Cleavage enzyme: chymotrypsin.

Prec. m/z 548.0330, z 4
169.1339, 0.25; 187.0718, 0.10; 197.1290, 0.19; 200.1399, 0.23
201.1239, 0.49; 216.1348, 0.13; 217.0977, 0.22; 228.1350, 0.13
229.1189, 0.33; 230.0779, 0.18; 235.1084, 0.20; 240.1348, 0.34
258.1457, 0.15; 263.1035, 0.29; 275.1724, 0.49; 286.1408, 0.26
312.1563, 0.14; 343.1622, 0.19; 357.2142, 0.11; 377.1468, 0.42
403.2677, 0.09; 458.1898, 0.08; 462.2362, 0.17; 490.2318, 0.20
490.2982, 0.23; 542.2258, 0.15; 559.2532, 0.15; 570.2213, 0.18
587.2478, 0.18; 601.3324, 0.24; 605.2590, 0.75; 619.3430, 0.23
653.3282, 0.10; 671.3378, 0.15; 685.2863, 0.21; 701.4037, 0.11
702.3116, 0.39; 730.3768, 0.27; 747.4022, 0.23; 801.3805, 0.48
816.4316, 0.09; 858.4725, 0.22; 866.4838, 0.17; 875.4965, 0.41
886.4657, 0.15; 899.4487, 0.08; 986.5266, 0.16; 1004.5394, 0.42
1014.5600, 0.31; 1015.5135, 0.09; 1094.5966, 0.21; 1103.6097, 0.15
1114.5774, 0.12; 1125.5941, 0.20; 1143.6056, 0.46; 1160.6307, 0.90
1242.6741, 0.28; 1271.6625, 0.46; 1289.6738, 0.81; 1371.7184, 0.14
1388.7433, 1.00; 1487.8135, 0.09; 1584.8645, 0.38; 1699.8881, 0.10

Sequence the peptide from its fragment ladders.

The precursor sits at m/z 548.0330 with charge 4+, so the neutral mass is 2188.103 Da.

The y series is read from the C-terminus and starts from water plus a proton (19.018):
y2 275.1724: +256.1546 = possibly K + Q
y3 403.2677: +128.0953 = K
y4 490.2982: +87.0305 = S
y5 619.3430: +129.0448 = E
y6 747.4022: +128.0592 = Q
y7 875.4965: +128.0943 = K
y8 1004.5394: +129.0429 = E
y9 1103.6097: +99.0703 = V
y10 1160.6307: +57.0210 = G
y11 1289.6738: +129.0431 = E
y12 1388.7433: +99.0695 = V
y13 1487.8135: +99.0702 = V
y14 1584.8645: +97.0510 = P
y15 1699.8881: +115.0236 = D
From the last y ion to the intact peptide (MH+): 489.22 = residues not identified by this step

Stepping through the b ions from the N-terminus, beginning from a proton (1.007):
b2 263.1035: +262.0962 = possibly D + F, or M + M
b3 377.1468: +114.0433 = N
b4 490.2318: +113.0850 = L/I
b5 605.2590: +115.0272 = D
b6 702.3116: +97.0526 = P
b7 801.3805: +99.0689 = V

These steps get as far as <gap 262.0962>NLDPVVEGVEKQESK<gap 256.1546>, leaving the gaps open. L is written for L/I.

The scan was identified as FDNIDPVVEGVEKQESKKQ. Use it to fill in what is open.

FD weighs 262.095, for the gap of 262.0962.
KQ weighs 256.154, for the gap of 256.1546.
The whole peptide comes to 2188.101 Da, against 2188.103 measured.

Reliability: almost certain, 99%
Assignments: 169.13 int. PV-CO; 187.07 int. EG; 197.13 int. PV; 200.14 int. NI-CO; 201.12 int. ID-CO; 216.13 int. SK; 228.14 int. NI; 229.12 int. ID; 230.08 int. DN; 235.11 a2+; 258.15 y2-NH3+; 263.10 b2+; 275.17 y2+; 286.14 int. VEG; 312.16 int. DPV; 343.16 int. DNI; 357.21 int. VEK; 377.15 b3+; 403.27 y3+; 458.19 int. DNID; 462.24 a4+; 490.23 b4+; 490.30 y4+; 587.25 b5-H2O+; 601.33 y5-H2O+; 605.26 b5+; 619.34 y5+; 685.29 b6-NH3+; 702.31 b6+; 730.38 y6-NH3+; 747.40 y6+; 801.38 b7+; 858.47 y7-NH3+; 875.50 y7+; 986.53 y8-H2O+; 1004.54 y8+; 1103.61 y9+; 1143.61 y10-NH3+; 1160.63 y10+; 1271.66 y11-H2O+; 1289.67 y11+; 1371.72 y12-NH3+; 1388.74 y12+; 1487.81 y13+; 1584.86 y14+; 1699.89 y15+